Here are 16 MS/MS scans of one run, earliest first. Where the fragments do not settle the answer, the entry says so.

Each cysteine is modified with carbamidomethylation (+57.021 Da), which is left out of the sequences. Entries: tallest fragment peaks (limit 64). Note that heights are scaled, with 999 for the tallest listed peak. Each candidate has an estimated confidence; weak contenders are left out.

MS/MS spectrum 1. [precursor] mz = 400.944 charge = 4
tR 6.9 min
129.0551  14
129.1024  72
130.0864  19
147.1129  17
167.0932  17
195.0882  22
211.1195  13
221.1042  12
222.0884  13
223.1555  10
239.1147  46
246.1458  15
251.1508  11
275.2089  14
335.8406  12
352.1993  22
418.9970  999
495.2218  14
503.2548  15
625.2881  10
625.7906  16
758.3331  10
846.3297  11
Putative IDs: {"THLEDERDNSEKK": 0.90}
Cleavages seen: 6 of 12 | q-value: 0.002 | Residues whose order the peaks leave open: T1-H2, E4-D5, E6-N9, S10-E11
Fragment assignments:
y1-H2O+: 129.1024
b2+: 239.1147
b3+: 352.1993
y1-NH3+: 130.0864
y1+: 147.1129
y8++: 503.2548
y4++: 246.1458
y2+: 275.2089
a2+: 211.1195
y8+++: 335.8406
b2-H2O+: 221.1042
y10++: 625.2881

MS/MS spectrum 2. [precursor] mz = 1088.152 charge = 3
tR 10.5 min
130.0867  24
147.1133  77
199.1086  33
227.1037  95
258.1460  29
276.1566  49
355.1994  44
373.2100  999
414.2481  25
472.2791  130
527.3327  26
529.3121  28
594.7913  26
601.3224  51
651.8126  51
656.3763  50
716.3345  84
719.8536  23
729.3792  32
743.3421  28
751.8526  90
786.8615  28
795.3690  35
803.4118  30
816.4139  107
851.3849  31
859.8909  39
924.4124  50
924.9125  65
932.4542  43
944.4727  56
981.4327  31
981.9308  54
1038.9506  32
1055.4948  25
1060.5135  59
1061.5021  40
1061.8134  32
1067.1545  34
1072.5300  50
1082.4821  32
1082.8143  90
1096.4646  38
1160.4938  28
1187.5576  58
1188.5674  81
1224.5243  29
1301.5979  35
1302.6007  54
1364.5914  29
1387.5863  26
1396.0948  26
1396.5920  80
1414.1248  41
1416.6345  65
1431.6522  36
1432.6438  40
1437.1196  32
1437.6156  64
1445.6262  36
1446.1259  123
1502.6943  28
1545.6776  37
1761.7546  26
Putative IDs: {"RKELEM[Oxidation]EQQNEASEENNDQQSQEVPEK": 0.99}
Cleavages seen: 24 of 26 | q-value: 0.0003 | Residues whose order the peaks leave open: R1-E3
Fragment assignments:
y3+: 373.2100
y4+: 472.2791
y7+: 816.4139
internal PE: 227.1037
precursor-NH3+++ isotope: 1082.8143
b12++: 751.8526
b11++: 716.3345
b9+: 1188.5674
b23++ isotope: 1396.5920
y1+: 147.1133
b15++ isotope: 924.9125
b24-NH3++ isotope: 1437.6156
b8+: 1060.5135
y10+: 1187.5576
y8+: 944.4727
y11+ isotope: 1302.6007
b16++ isotope: 981.9308
y5+: 601.3224
b10++: 651.8126
b15++: 924.4124
b5+: 656.3763
y9+: 1072.5300
y2+: 276.1566
y3-H2O+: 355.1994
b7+: 932.4542
b11+ isotope: 1432.6438
b14++: 859.8909
b11+: 1431.6522
b24++: 1445.6262
y11+: 1301.5979
b13++: 795.3690
internal PE-CO: 199.1086
precursor-NH3+++: 1082.4821
y6+: 729.3792
b24-NH3++: 1437.1196
b14-NH3++: 851.3849
b16++: 981.4327
b6+: 803.4118
y2-H2O+: 258.1460
b12+: 1502.6943
b12-NH3++: 743.3421
b13-NH3++: 786.8615
b4+: 527.3327
b9++: 594.7913
b23++: 1396.0948
b23-NH3++: 1387.5863
b3+: 414.2481
y1-NH3+: 130.0867

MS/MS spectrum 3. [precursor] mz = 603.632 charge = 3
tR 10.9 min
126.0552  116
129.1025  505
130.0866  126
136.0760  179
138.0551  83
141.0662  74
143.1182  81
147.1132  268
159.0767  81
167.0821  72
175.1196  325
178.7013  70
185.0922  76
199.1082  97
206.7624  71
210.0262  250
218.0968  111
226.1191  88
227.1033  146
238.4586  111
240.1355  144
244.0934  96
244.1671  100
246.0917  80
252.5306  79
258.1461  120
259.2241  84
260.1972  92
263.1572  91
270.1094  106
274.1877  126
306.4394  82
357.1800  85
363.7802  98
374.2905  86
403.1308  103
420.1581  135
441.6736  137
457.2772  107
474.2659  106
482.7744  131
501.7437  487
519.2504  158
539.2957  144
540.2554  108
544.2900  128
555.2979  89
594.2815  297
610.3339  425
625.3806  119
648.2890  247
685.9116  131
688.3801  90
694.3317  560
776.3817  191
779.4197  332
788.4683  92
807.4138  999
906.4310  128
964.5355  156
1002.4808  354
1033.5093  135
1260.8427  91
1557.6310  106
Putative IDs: {"[Gln->pyro-Glu]-QGSGARPGLPEKEENEK": 0.90}
Cleavages seen: 7 of 16 | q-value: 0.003 | Residues whose order the peaks leave open: Q1-R6, P7-G8, P10-E11, E14-E16
Fragment assignments:
b9+: 807.4138
b8+: 694.3317
y1-H2O+: 129.1025
y8++: 501.7437
y8+: 1002.4808
a9+: 779.4197
y1+: 147.1132
y5+: 648.2890
y6+: 776.3817
y4+: 519.2504
b11+: 1033.5093
y1-NH3+: 130.0866
y2-H2O+: 258.1461
b6+: 540.2554
a2+: 141.0662

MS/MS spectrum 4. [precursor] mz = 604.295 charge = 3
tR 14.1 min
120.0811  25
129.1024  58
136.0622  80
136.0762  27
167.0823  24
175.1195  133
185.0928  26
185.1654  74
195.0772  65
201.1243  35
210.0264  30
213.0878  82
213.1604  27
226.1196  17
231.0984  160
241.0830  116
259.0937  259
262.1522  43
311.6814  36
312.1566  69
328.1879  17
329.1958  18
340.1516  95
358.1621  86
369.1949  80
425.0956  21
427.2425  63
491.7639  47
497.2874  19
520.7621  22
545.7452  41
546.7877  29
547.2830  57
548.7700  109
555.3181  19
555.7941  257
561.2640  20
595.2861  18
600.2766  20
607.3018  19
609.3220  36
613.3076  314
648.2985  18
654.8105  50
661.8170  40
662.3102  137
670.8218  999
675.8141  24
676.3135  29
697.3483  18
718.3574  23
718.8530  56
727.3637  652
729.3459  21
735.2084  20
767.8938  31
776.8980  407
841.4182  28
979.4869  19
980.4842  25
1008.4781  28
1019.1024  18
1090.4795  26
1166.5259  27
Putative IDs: {"EEVIDDQENLAHSRR": 0.99}
Cleavages seen: 10 of 14 | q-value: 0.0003 | Residues whose order the peaks leave open: N9-A11, H12-R14
Fragment assignments:
y11++: 670.8218
y12++: 727.3637
y13++: 776.8980
y10++: 613.3076
b2+: 259.0937
y9++: 555.7941
a2+: 231.0984
y11-NH3++: 662.3102
y1+: 175.1195
b2-H2O+: 241.0830
b3-H2O+: 340.1516
b3+: 358.1621
internal VI-CO: 185.1654
y7++: 427.2425
y9-NH3++: 547.2830
y12-NH3++: 718.8530
y8++: 491.7639
y11-H2O++: 661.8170
y5-NH3+: 609.3220
y13-H2O++: 767.8938
y9-H2O++: 546.7877
y14++: 841.4182
internal VI: 213.1604
y12-H2O++: 718.3574
y4+: 555.3181
internal VID: 328.1879

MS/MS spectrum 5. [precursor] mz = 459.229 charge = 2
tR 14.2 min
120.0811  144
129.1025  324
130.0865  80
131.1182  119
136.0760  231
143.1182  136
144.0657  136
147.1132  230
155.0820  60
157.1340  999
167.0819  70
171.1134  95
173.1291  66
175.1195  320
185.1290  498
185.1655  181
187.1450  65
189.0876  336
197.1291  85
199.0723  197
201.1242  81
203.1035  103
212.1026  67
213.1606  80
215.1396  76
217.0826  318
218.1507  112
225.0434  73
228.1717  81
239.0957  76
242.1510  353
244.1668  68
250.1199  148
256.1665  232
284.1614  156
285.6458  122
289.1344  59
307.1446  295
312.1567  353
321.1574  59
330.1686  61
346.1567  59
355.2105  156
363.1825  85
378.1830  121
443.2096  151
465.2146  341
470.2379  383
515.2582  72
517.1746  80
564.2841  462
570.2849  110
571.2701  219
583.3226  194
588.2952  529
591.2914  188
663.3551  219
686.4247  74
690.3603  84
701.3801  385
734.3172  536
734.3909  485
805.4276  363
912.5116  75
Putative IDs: {"DTLQPGMR": 0.65}
Fragment assignments:
y5+: 588.2952
y6+: 701.3801
b3-H2O+: 312.1567
a2+: 189.0876
y1+: 175.1195
b2+: 217.0826
y5-NH3+: 571.2701
b2-H2O+: 199.0723
y4-NH3+: 443.2096
y3+: 363.1825
b3+: 330.1686
y2-NH3+: 289.1344
y3-NH3+: 346.1567
Apparently also in the isolation window: LAAVVSACK/2 at m/z 459.76, with y1+ 147.1132, b2+ 185.1290, b3+ 256.1665, y2+ 307.1446, y3+ 378.1830, y4+ 465.2146, y5+ 564.2841, y6+ 663.3551, y7+ 734.3909, y8+ 805.4276

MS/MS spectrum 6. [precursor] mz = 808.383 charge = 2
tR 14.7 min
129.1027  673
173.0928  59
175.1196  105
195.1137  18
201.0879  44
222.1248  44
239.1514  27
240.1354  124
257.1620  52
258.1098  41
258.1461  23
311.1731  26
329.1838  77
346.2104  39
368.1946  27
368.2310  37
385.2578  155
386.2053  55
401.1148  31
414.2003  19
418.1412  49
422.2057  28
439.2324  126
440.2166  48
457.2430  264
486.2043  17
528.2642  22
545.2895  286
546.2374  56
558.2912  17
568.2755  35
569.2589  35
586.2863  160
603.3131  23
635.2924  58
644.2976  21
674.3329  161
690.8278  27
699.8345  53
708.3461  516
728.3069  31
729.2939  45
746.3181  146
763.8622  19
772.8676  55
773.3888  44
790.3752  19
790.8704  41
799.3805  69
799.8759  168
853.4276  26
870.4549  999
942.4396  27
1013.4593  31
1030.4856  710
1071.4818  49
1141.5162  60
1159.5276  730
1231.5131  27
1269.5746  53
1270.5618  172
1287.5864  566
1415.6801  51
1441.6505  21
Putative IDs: {"AEKQECPVECPLR": 0.99}
Cleavages seen: 10 of 12 | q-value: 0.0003 | Residues whose order the peaks leave open: P7-V8, P11-L12
Fragment assignments:
y7+: 870.4549
y9+: 1159.5276
y8+: 1030.4856
y10+: 1287.5864
y11++: 708.3461
y4+: 545.2895
b4+: 457.2430
y10-NH3+: 1270.5618
precursor-NH3++: 799.8759
y5+: 674.3329
b5+: 586.2863
y3+: 385.2578
b6+: 746.3181
b4-H2O+: 439.2324
internal EK-H2O: 240.1354
y1+: 175.1196
b3+: 329.1838
precursor-H2O++: 799.3805
y9-H2O+: 1141.5162
a2+: 173.0928
y10-H2O++: 635.2924
internal KQEC: 546.2374
internal EKQ: 386.2053
y12++: 772.8676
y10-H2O+: 1269.5746
y11-NH3++: 699.8345
internal KQ: 257.1620
y11+: 1415.6801
internal QEC: 418.1412
b9+: 1071.4818
b4-NH3+: 440.2166
b6-NH3+: 729.2939
b2+: 201.0879
internal QE: 258.1098
y3-NH3+: 368.2310
b5-NH3+: 569.2589
b5-H2O+: 568.2755
y8-NH3+: 1013.4593
b6-H2O+: 728.3069
b10+: 1231.5131
internal EKQ-H2O: 368.1946
b8+: 942.4396
y7-NH3+: 853.4276
b3-H2O+: 311.1731
internal EK: 258.1461
y4-NH3+: 528.2642
y10++: 644.2976
b12+: 1441.6505
y12-H2O++: 763.8622
a5+: 558.2912
internal ECPV: 486.2043

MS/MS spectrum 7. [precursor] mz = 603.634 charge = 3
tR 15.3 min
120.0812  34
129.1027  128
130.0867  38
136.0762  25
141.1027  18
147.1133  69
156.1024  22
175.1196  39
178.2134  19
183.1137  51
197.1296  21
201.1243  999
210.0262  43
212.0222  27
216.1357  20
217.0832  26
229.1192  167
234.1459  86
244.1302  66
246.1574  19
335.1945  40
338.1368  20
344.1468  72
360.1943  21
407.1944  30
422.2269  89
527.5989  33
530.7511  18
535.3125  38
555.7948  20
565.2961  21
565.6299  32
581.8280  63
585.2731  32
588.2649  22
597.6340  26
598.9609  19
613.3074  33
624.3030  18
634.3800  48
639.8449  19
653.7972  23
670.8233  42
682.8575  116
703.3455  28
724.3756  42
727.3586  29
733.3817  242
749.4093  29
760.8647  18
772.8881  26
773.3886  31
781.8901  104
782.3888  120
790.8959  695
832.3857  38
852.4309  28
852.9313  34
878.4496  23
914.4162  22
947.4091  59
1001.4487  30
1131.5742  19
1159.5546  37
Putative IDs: {"DLDTSDRKEDVLSTSK": 0.99}
Cleavages seen: 13 of 15 | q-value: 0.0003 | Residues whose order the peaks leave open: S5-D6, R7-K8
Fragment assignments:
a2+: 201.1243
y14++: 790.8959
y13++: 733.3817
b2+: 229.1192
y1-H2O+: 129.1027
y14-NH3++: 782.3888
y12++: 682.8575
y14-H2O++: 781.8901
y4+: 422.2269
y2+: 234.1459
b3+: 344.1468
y1+: 147.1133
y10++: 581.8280
y6+: 634.3800
y13-H2O++: 724.3756
y3+: 335.1945
y1-NH3+: 130.0867
y5+: 535.3125
y14+++: 527.5989
y15+++ isotope: 565.6299
y7+: 749.4093
precursor-H2O+++: 597.6340
internal DT: 217.0832
y8+: 878.4496
b10++: 588.2649
y15+++: 565.2961
y2-H2O+: 216.1357
b9++: 530.7511

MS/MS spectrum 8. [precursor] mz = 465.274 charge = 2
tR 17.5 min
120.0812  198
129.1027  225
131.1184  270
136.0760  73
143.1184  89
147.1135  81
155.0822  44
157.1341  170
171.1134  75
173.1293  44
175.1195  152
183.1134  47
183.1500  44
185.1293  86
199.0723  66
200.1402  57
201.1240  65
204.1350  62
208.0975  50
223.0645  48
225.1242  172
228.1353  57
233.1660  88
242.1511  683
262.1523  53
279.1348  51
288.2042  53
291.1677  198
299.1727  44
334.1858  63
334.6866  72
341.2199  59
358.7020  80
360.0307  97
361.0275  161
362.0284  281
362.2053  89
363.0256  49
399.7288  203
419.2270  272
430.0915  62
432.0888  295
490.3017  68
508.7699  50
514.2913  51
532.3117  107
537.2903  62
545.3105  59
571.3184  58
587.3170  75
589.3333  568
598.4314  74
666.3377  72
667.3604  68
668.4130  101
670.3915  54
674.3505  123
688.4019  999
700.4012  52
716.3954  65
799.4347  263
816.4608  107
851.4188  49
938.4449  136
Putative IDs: {"IQVGLGASGK": 0.99}
Cleavages seen: 9 of 9 | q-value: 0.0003 | Residues whose order the peaks leave open: none
Fragment assignments:
y8+: 688.4019
b2+: 242.1511
y7+: 589.3333
y5+: 419.2270
y9-NH3+: 799.4347
y1-H2O+: 129.1027
y9-H2O++: 399.7288
y3+: 291.1677
b2-NH3+: 225.1242
y6+: 532.3117
y9+: 816.4608
internal GL-CO: 143.1184
y4+: 362.2053
y1+: 147.1135
internal GL: 171.1134
y2+: 204.1350
b3+: 341.2199
y7-H2O+: 571.3184
internal QV-CO: 200.1402
internal QV: 228.1353
y8-H2O+: 670.3915
internal GLGA: 299.1727

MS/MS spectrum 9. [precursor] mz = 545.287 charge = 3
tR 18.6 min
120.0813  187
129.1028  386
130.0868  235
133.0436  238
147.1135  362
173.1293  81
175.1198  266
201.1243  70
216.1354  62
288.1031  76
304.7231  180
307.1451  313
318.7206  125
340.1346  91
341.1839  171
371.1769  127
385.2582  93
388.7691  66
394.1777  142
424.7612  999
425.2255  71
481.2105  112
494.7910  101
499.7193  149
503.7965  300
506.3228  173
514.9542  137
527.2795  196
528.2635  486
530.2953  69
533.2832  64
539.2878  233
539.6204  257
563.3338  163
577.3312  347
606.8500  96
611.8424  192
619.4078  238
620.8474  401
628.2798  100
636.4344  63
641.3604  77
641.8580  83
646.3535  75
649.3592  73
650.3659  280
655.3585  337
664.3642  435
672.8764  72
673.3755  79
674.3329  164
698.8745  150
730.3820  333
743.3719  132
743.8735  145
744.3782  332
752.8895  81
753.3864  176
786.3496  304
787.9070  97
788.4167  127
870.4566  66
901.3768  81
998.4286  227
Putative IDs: {"RRPLLPDGTFSSCK": 0.99}
Cleavages seen: 8 of 13 | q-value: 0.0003 | Residues whose order the peaks leave open: R1-L5, G8-T9
Fragment assignments:
b7++: 424.7612
b12++: 664.3642
b11++: 620.8474
y1-H2O+: 129.1028
y1+: 147.1135
b10++: 577.3312
b12-H2O++: 655.3585
y13-H2O++: 730.3820
b13++: 744.3782
y2+: 307.1451
y7+: 786.3496
b9++: 503.7965
precursor-NH3+++: 539.6204
immonium C(cam): 133.0436
b5-NH3+: 619.4078
y1-NH3+: 130.0868
precursor-H2O+++: 539.2878
y9+: 998.4286
b11-H2O++: 611.8424
immonium F: 120.0813
b4-NH3+: 506.3228
y9++: 499.7193
y3+: 394.1777
b5++: 318.7206
y4+: 481.2105
b9-H2O++: 494.7910
y5+: 628.2798
y8+: 901.3768
b5+: 636.4344

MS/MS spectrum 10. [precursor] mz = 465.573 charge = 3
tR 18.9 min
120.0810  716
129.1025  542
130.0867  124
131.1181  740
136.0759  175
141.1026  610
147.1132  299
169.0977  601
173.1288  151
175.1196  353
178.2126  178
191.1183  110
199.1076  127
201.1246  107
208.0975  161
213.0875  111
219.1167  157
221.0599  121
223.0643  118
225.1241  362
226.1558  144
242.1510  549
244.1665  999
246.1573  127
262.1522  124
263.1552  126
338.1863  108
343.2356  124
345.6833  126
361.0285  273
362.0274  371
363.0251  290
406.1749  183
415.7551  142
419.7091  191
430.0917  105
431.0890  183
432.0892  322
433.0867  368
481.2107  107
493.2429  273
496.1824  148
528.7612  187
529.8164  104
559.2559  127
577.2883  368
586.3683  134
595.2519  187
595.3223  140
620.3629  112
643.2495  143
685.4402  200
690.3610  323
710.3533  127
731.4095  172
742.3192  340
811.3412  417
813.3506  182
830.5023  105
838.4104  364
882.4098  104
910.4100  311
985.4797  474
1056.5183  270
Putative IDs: {"IQPAFGADHDVPK": 0.99}
Cleavages seen: 9 of 12 | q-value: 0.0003 | Residues whose order the peaks leave open: I1-Q2, G6-A7, H9-D10
Fragment assignments:
y2+: 244.1665
immonium F: 120.0810
b2+: 242.1510
y1-H2O+: 129.1025
y9+: 985.4797
y11++: 577.2883
y8+: 838.4104
b2-NH3+: 225.1241
y1+: 147.1132
y9++: 493.2429
y10+: 1056.5183
y8++: 419.7091
y10++: 528.7612
y2-H2O+: 226.1558
y5+: 595.3223
y6+: 710.3533
internal PAFGAD: 559.2559
y1-NH3+: 130.0867
y3+: 343.2356

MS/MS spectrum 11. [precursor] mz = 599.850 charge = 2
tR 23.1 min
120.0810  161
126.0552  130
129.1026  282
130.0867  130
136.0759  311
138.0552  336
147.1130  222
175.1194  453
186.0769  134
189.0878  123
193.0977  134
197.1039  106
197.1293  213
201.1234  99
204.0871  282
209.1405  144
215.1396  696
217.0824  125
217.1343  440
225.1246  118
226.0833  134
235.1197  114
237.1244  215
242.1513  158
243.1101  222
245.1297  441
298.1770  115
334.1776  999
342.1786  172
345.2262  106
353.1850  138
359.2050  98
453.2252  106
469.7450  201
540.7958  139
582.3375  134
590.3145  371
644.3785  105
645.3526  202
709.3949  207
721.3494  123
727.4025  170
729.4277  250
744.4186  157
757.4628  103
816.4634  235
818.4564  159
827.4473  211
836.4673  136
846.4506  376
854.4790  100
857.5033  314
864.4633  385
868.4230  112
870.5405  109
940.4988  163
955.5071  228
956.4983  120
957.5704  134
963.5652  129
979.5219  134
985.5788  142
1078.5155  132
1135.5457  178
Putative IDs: {"GRDLLAVEAVR": 0.90}
Cleavages seen: 6 of 10 | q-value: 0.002 | Residues whose order the peaks leave open: G1-R2, A6-E8, A9-V10
Fragment assignments:
y1+: 175.1194
y9+: 985.5788
b8-H2O+: 836.4673
y8+: 870.5405
b2-NH3+: 197.1039
y3+: 345.2262
y6+: 644.3785
y7+: 757.4628
b8+: 854.4790
Apparently also in the isolation window: NQVLVFVHSR/2 at m/z 599.84, with b2+ 243.1101, b3+ 342.1786, y5+ 645.3526, y6+ 744.4186, y7+ 857.5033

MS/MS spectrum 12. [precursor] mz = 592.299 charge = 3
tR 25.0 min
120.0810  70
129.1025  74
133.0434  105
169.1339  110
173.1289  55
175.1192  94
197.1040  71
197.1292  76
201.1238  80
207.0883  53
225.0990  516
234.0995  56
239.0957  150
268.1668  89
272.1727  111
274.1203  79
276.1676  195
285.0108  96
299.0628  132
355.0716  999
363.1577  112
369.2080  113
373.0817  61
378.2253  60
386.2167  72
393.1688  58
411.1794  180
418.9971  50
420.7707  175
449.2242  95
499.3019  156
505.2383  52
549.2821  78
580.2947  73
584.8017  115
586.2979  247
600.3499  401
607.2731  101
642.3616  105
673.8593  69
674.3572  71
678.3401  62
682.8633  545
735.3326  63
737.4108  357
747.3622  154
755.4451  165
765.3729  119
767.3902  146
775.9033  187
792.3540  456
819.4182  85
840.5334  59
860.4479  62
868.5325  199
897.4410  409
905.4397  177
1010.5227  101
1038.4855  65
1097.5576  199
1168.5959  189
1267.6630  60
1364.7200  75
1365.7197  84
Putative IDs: {"HSWPVASICHTLNPR": 0.99}
Cleavages seen: 14 of 14 | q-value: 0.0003 | Residues whose order the peaks leave open: none
Fragment assignments:
y12++: 682.8633
b2+: 225.0990
y7+: 897.4410
y5+: 600.3499
y6+: 737.4108
precursor-H2O+++: 586.2979
y9+: 1097.5576
y10+: 1168.5959
y13++: 775.9033
b3+: 411.1794
y4+: 499.3019
b7-H2O+: 747.3622
y13-NH3++: 767.3902
b7+: 765.3729
y10++: 584.8017
y6++: 369.2080
y2+: 272.1727
internal PV-CO: 169.1339
immonium C(cam): 133.0434
y8+: 1010.5227
y7++: 449.2242
y1+: 175.1192
internal PVA: 268.1668
y14++: 819.4182
y12+ isotope: 1365.7197
internal SI: 201.1238
internal SW: 274.1203
y9++: 549.2821
internal PV: 197.1292
y12+: 1364.7200
y3+: 386.2167
a2+: 197.1040
y12-H2O++ isotope: 674.3572
y12-H2O++: 673.8593
b9+: 1038.4855
b6+: 678.3401
b8-H2O+: 860.4479
y11+: 1267.6630
b3-H2O+: 393.1688
internal SI-CO: 173.1289
b2-H2O+: 207.0883

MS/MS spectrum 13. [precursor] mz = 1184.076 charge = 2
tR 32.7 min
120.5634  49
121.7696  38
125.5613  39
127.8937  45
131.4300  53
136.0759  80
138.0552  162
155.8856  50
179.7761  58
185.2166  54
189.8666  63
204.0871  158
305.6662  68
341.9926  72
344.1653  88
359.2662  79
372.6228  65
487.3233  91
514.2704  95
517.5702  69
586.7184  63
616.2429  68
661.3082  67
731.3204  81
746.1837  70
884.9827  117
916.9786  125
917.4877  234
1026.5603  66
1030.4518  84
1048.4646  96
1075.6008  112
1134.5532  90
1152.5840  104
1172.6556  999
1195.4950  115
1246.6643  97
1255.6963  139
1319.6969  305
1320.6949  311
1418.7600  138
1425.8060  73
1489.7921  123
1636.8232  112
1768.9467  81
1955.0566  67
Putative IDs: {"STSDGSPVM[Oxidation]AVM[Oxidation]PGTTDTIQVLK": 0.90}
Cleavages seen: 9 of 22 | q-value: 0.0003 | Residues whose order the peaks leave open: S1-S6, P7-V8, G14-I19, V21-K23
Fragment assignments:
y11+: 1172.6556
y12+ isotope: 1320.6949
y12+: 1319.6969
y17++ isotope: 917.4877
y12-CH4SO+: 1255.6963
y13+: 1418.7600
y17++: 916.9786
y14+: 1489.7921
y17-CH4SO++: 884.9827
b12+: 1195.4950
y10+: 1075.6008
y15+: 1636.8232
b11+: 1048.4646
internal PVM[Oxidation]AV: 514.2704
y4+: 487.3233
internal PVM[Oxidation]: 344.1653
b11-H2O+: 1030.4518
b8+: 731.3204
y17-CH4SO+: 1768.9467
y3+: 359.2662
internal PVM[Oxidation]AVM[Oxidation]: 661.3082

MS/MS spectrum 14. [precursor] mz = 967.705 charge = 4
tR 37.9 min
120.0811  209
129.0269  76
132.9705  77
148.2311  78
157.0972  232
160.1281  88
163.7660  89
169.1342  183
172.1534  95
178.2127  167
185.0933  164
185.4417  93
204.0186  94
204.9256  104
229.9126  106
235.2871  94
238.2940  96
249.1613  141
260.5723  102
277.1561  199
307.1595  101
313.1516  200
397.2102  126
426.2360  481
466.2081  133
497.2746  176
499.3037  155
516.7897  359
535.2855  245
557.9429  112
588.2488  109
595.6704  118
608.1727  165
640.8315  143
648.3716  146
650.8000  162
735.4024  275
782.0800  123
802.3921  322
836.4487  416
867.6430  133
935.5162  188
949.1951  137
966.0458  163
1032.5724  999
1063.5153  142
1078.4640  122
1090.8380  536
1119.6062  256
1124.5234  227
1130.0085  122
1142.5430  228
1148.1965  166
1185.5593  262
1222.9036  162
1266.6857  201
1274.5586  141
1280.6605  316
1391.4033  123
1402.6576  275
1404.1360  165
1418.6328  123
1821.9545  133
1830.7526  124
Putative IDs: {"SPQLATPGSSHPGEEECRNGYSLM[Oxidation]FSPVTSLTTASR": 0.90}
Cleavages seen: 14 of 35 | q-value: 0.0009 | Residues whose order the peaks leave open: S1-P2, P7-H11, P12-M24, T32-R36
Fragment assignments:
y10+: 1032.5724
y30+++: 1090.8380
b4+: 426.2360
y8+: 836.4487
y10++: 516.7897
y7+: 735.4024
y11+: 1119.6062
y5+: 535.2855
a2+: 157.0972
y31+++: 1124.5234
immonium F: 120.0811
y12+: 1266.6857
b3+: 313.1516
y9+: 935.5162
b5+: 497.2746
y32+++: 1148.1965
b2+: 185.0933
y6+: 648.3716
b11+: 1063.5153
internal PGSSH: 466.2081
b26++: 1418.6328

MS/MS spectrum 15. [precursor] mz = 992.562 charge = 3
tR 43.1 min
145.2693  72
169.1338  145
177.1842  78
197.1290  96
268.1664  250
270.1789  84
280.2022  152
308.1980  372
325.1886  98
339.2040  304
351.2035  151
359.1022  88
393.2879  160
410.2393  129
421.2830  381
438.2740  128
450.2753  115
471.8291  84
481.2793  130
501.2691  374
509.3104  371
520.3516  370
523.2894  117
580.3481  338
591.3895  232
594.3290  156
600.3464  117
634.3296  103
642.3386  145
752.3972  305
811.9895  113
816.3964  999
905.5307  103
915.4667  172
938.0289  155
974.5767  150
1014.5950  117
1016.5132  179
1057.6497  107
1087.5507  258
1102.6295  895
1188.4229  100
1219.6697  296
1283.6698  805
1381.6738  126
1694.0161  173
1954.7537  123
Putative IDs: {"APAVAVAPTPVQPPIIVAPVATVPAM[Oxidation]PQEK": 0.90}
Cleavages seen: 12 of 29 | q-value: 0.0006 | Residues whose order the peaks leave open: A1-V4, P8-V11, P13-A18, P19-V20, P24-M26, P27-K30
Fragment assignments:
y7+: 816.3964
b12+: 1102.6295
y12+: 1283.6698
internal PPII: 421.2830
y4+: 501.2691
internal PPI: 308.1980
b6+: 509.3104
internal PPIIV: 520.3516
b7+: 580.3481
y7-CH4SO+: 752.3972
b4+: 339.2040
y12-CH4SO+: 1219.6697
y10+: 1087.5507
internal PAV: 268.1664
internal PPIIVA: 591.3895
y9+: 1016.5132
y8+: 915.4667
b11+: 974.5767
internal PV-CO: 169.1338
y12++: 642.3386
b5+: 410.2393
internal PAVAV: 438.2740
internal PTPVQ: 523.2894
internal PVQ: 325.1886
internal PV: 197.1290

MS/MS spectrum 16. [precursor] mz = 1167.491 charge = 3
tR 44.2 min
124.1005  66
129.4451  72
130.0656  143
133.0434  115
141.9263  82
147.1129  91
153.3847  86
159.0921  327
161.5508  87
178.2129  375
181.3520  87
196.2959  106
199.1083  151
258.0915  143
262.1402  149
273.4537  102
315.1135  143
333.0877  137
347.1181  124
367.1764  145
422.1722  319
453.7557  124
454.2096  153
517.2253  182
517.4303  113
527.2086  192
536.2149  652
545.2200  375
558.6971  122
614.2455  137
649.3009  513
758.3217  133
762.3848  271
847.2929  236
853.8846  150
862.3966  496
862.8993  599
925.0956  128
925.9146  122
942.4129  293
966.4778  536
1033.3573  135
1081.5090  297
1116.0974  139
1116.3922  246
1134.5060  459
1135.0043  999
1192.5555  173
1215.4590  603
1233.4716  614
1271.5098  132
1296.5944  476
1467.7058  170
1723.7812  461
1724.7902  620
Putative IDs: {"CGDSPNSEGETVPTWCPCGLSQDGFLLNCDK": 0.99}
Cleavages seen: 15 of 30 | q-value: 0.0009 | Residues whose order the peaks leave open: C1-D3, S4-E8, G9-E10, T11-V12, P13-W15, P17-L20, S21-Q22, G24-F25
Fragment assignments:
y19++ isotope: 1135.0043
y4+: 536.2149
y15+ isotope: 1724.7902
b12+: 1233.4716
b12-H2O+: 1215.4590
y15++ isotope: 862.8993
y8+: 966.4778
y5+: 649.3009
y15++: 862.3966
y11+: 1296.5944
y15+: 1723.7812
y19++: 1134.5060
internal PTWC: 545.2200
immonium W: 159.0921
y3+: 422.1722
y9+: 1081.5090
y16++: 942.4129
y6+: 762.3848
b11-H2O+: 1116.3922
b8+: 847.2929
internal PT: 199.1083
y15-NH3++: 853.8846
y2+: 262.1402
internal CP: 258.0915
internal PCG: 315.1135
b3+: 333.0877
internal PNSEGE: 614.2455
b10+: 1033.3573
internal WC: 347.1181
a1+: 133.0434
y1+: 147.1129

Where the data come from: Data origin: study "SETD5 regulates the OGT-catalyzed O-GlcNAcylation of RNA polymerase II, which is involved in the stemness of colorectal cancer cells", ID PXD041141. Sample: Homo sapiens. Anti-FLAG immunoprecipitation of SETD5, SDS-PAGE band excision, in-gel tryptic digestion; nanoLC C18 on an Orbitrap Fusion Lumos with HCD and oxonium-ion-triggered EThcD, data-dependent acquisition. The sample: strain: HEK293T; material: cells, anti-FLAG immunoprecipitate (SETD5 gel band); genotype: Flag-SETD5 and OGT overexpression; treatment: Thiamet-G (OGA inhibitor); extract: anti-FLAG immunoprecipitation, in-gel tryptic digest. Digestion protease: trypsin. Fragmentation by HCD; spectra measured on Orbitrap Fusion Lumos.